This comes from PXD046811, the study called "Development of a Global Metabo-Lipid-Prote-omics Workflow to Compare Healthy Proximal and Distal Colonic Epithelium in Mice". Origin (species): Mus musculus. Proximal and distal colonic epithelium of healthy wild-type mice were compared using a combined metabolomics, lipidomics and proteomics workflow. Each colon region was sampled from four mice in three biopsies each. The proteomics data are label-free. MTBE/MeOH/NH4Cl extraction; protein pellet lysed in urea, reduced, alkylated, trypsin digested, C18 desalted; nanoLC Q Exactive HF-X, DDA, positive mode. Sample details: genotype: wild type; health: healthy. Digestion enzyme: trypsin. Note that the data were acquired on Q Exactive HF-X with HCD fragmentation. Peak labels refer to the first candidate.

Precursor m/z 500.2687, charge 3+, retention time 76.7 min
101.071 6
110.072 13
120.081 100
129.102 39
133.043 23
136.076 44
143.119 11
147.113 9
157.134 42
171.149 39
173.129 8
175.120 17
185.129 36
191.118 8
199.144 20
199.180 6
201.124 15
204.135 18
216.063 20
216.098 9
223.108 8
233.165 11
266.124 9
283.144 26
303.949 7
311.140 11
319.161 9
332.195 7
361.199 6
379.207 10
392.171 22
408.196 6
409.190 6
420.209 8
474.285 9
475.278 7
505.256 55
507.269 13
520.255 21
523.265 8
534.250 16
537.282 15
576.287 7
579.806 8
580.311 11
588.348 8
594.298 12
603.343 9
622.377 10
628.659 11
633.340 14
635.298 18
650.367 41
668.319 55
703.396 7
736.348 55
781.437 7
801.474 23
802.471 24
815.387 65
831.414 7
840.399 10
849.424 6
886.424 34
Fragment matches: 147.113 y1 +K; 204.135 y2 +G; 319.161 y3 +D; 420.209 y4 +T; 534.250 y5 +N; 635.298 y6 +T; 736.348 y7 +T; 849.424 y8 +L; 537.282 b4; 650.367 b5 +I; 129.102 y1-H2O; 831.414 y8-H2O; 520.255 b4-NH3; 633.340 b5-NH3; 409.190 internal FFN; 120.081 Imm-F
ID: KFFNILTTNTDGK - 0.99
Formula: C68H107N17O21; Mass error: +1.0 ppm; Explained intensity: 31%; Cleavages seen: 9 of 12; Organism: Mus musculus; Residues the ladder does not order: K1-N4
Probable co-eluting peptide: LAFYLC[+57.0215]GR (2+), giving 175.120 y1; 185.129 b2; 332.195 b3; 392.171 y3; 505.256 y4; 668.319 y5; 815.387 y6; 886.424 y7